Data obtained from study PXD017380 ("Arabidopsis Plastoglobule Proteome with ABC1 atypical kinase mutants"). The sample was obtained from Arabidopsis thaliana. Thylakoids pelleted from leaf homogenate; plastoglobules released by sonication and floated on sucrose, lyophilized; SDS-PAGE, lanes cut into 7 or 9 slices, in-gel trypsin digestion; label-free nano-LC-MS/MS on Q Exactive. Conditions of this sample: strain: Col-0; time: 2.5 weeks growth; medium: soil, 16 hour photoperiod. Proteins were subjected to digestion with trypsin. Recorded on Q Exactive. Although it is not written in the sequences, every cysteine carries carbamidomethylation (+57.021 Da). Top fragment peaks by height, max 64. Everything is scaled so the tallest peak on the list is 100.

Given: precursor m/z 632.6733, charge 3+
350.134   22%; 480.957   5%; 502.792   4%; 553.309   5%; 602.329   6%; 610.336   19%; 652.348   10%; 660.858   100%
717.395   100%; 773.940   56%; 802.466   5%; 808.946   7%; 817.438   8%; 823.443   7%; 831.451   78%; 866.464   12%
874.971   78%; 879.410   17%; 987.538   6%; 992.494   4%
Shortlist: {"FSDLLTNTGIQFLRDR": "very high"}
Modified residues: none; Elemental formula: C84H134N24O26; Theoretical neutral mass: 1894.9901 Da; Explained intensity: 91%; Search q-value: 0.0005; Residues whose order the peaks leave open: G9-R16
Marked peaks: 660.858 [y11^2+], 717.395 [y12^2+], 831.451 [y14^2+], 874.971 [y15^2+], 773.940 [y13^2+], 350.134 [b3], 610.336 [y10^2+], 866.464 [y15-NH3^2+], 652.348 [y11-NH3^2+], 817.438 [y6-NH3], 987.538 [y8-NH3], 553.309 [y9^2+], 502.792 [y8^2+]